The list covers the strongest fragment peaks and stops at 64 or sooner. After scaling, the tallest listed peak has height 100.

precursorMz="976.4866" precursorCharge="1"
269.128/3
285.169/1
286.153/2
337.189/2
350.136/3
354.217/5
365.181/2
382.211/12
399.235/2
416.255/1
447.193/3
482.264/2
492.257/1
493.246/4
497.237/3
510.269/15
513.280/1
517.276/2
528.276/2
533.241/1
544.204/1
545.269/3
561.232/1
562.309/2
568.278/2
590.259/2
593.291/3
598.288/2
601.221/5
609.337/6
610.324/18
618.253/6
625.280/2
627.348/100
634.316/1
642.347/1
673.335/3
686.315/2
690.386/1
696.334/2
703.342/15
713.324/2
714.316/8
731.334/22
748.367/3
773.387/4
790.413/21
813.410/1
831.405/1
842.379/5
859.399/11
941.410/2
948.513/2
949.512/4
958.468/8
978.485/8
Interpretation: DAYPNGLQV (confident)
Modified residues: none
Formula: C43H65N11O15
Calculated monoisotopic mass: 975.4662 Da
Mass error: +13.5 ppm
Bonds covered: 7 of 8
Source protein: Endothelin-converting enzyme 1 (ECE1, P42892)
Species: Homo sapiens
Order taken from the database: D1-A2
Annotation: y6 at 627.348 | b7 at 731.334 | y7 at 790.413 | y6-NH3 at 610.324 | int(PNGLQ) at 510.269 | a7 at 703.342 | int(PNGL) at 382.211 | b8 at 859.399 | parent-H2O at 958.468 | b7-NH3 at 714.316 | b6 at 618.253 | b8-NH3 at 842.379 | b6-NH3 at 601.221 | y7-NH3 at 773.387 | b3 at 350.136 | int(PNG) at 269.128 | b4 at 447.193 | b7-H2O at 713.324 | a6 at 590.259 | a8 at 831.405 | a5 at 533.241 | y4 at 416.255 | b5-NH3 at 544.204 | b5 at 561.232

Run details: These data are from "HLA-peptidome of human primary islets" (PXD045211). This one is from Homo sapiens. Conditions of this sample: material: pancreatic islets; clinical group: non-diabetic donor; treatment: none (untreated); extract: HLA class I-bound peptides (W6/32 immunoprecipitation). The peptides went into the measurement without being digested by a protease. Tandem mass spectra were obtained on timsTOF SCP.